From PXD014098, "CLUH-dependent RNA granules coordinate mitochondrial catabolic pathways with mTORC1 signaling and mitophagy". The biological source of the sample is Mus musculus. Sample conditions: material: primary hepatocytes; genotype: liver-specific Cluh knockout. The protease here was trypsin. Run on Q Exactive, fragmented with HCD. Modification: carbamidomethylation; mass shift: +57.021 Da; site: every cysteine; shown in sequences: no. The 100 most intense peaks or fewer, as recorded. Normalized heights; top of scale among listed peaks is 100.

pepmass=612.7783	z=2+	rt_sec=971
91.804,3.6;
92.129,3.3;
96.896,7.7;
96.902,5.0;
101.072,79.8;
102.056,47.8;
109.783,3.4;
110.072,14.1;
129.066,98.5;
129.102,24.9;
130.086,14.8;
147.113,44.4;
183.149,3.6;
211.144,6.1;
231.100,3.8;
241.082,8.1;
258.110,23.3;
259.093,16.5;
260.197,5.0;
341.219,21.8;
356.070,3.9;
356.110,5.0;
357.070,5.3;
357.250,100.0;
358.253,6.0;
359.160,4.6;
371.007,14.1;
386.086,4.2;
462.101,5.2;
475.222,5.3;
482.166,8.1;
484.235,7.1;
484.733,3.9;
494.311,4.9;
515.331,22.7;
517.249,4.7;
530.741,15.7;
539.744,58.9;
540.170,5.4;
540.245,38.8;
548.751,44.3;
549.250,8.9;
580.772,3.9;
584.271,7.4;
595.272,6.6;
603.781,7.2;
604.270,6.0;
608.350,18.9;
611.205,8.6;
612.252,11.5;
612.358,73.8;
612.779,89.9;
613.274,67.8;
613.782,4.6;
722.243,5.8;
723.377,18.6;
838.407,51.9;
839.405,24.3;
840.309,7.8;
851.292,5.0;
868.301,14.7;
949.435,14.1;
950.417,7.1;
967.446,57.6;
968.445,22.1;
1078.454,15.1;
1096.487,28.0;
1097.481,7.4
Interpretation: GAQ(deam)EDDNHPLK, probability 99%
PTMs: deamidation on Q3
Formula: C50H77N15O21
Precursor mass error: +0.2 ppm
Intensity explained: 77%
Backbone bonds with an ion: 10 of 10
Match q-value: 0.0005
Protein match: Cytochrome P450 2C54 (Cyp2c54, Q6XVG2)
Position in protein: 271-281
Species: Mus musculus
Residues whose order the peaks leave open: none
Interpreted peaks:
ion	m/z
a2	101.072
immonium E	102.056
immonium H	110.072
b2	129.066
y1-H2O	129.102
y1-NH3	130.086
y1	147.113
internal PL-CO	183.149
internal PL	211.144
internal Q(deam)E-CO	231.100
b3-NH3	241.082
b3	258.110
internal Q(deam)E	259.093
y2	260.197
y3	357.250
y3 M+1	358.253
y8-H2O^2	475.222
internal DDNH	482.166
y8^2	484.235
y8^2 M+1	484.733
y4	494.311
y9-H2O^2	539.744
y9-H2O^2 M+1	540.245
y9^2	548.751
y9^2 M+1	549.250
y10^2	584.271
prec-H2O^2	603.781
prec-NH3^2	604.270
y5	608.350
prec^2	612.779
y6	723.377
y7	838.407
y7 M+1	839.405
a8	840.309
b8-NH3	851.292
b8	868.301
y8-H2O	949.435
y8-NH3	950.417
y8	967.446
y8 M+1	968.445
b10	1078.454
y9	1096.487
y9 M+1	1097.481